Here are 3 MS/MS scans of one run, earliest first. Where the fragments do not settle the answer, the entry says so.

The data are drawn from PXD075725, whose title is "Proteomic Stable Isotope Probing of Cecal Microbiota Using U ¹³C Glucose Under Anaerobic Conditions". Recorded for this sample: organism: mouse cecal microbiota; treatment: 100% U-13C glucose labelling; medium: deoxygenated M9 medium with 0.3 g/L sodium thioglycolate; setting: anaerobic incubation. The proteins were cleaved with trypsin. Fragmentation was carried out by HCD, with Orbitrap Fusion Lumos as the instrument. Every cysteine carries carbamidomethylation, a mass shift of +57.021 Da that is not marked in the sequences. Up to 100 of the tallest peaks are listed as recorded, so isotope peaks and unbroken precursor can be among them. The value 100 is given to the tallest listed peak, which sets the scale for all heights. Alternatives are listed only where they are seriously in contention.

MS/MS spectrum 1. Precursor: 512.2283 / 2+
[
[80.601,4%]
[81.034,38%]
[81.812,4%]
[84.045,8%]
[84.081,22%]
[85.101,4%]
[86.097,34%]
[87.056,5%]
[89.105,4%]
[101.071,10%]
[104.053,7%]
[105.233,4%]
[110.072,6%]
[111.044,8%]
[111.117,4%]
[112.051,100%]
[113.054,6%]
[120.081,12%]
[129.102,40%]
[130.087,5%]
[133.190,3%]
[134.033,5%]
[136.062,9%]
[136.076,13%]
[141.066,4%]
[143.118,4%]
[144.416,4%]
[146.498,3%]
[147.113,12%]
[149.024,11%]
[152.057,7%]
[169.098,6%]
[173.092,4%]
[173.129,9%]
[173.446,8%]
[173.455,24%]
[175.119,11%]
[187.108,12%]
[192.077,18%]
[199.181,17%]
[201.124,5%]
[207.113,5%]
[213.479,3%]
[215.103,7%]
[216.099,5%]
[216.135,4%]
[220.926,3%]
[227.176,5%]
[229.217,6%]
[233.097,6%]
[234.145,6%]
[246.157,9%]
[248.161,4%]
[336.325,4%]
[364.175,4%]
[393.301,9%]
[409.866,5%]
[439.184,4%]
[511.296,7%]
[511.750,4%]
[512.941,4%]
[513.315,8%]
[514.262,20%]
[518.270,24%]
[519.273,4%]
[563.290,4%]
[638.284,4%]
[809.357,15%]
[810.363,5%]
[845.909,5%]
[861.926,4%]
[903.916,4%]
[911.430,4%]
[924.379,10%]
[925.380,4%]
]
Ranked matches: {"VDGNNYDAR": "70%"}
Assignments:
87.056,immonium N
136.076,immonium Y
175.119,y1
187.108,a2
215.103,b2
246.157,y2
638.284,y5
809.357,y7
810.363,y7 iso1
924.379,y8
925.380,y8 iso1

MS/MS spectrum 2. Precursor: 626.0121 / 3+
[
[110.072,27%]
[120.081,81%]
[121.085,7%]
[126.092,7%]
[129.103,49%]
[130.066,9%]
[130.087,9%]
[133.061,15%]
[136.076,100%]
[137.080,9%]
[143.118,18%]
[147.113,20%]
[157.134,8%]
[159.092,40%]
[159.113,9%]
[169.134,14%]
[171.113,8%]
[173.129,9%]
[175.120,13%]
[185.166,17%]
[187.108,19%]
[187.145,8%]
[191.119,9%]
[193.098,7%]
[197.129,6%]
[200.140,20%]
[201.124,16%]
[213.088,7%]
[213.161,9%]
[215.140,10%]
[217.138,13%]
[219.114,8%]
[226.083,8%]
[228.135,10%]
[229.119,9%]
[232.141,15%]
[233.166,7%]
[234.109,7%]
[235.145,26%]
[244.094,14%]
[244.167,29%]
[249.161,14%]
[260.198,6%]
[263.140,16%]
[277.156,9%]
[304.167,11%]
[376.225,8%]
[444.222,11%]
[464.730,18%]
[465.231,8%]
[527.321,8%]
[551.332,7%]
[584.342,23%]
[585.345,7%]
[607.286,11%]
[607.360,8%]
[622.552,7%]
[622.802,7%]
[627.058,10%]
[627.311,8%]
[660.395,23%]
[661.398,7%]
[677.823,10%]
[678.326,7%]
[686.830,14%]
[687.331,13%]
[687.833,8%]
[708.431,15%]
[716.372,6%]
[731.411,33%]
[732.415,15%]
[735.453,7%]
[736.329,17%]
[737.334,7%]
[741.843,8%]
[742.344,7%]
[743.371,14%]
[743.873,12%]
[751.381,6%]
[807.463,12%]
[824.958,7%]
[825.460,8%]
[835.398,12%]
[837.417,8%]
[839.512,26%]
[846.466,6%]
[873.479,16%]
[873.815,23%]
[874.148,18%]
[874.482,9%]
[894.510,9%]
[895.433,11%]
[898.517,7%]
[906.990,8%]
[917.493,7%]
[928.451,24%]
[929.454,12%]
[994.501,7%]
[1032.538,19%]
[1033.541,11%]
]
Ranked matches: {"GYKVGLLDADIFGPSVPK": "98%"}
Precursor error: +0.1 ppm
Assignments:
120.081,immonium F
121.085,immonium F iso1
129.103,y1-H2O
130.087,y1-NH3
136.076,immonium Y
137.080,immonium Y iso1
147.113,y1
193.098,a2
244.167,y2
527.321,y5
584.342,y6
585.345,y6 iso1
731.411,y7
732.415,y7 iso1
846.466,b8
1032.538,b10
1033.541,b10 iso1

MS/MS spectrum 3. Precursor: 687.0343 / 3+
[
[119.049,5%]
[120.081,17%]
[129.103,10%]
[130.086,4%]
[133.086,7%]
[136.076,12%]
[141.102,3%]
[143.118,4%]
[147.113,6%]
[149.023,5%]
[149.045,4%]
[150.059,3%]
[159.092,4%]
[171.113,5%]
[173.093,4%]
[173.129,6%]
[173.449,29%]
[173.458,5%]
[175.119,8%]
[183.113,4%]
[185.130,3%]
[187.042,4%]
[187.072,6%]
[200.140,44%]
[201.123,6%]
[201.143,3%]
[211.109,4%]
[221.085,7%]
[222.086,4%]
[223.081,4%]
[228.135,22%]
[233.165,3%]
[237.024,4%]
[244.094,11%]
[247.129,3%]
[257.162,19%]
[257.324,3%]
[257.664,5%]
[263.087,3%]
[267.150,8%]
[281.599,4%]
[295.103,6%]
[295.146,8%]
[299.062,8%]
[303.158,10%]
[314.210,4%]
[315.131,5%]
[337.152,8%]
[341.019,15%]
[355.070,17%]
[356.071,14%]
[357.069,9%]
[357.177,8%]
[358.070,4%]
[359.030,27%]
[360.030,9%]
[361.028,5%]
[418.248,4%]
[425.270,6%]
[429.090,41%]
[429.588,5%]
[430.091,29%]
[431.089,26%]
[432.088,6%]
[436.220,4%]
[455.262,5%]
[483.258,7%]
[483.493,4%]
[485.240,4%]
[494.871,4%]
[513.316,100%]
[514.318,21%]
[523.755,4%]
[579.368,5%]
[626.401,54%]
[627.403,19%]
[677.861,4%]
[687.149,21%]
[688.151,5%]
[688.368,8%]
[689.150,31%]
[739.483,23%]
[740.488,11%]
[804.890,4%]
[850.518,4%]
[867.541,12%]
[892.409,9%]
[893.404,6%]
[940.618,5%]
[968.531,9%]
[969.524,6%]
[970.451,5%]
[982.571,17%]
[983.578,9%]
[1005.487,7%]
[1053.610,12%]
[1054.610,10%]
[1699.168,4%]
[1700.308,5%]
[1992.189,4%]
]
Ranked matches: no peptide assigned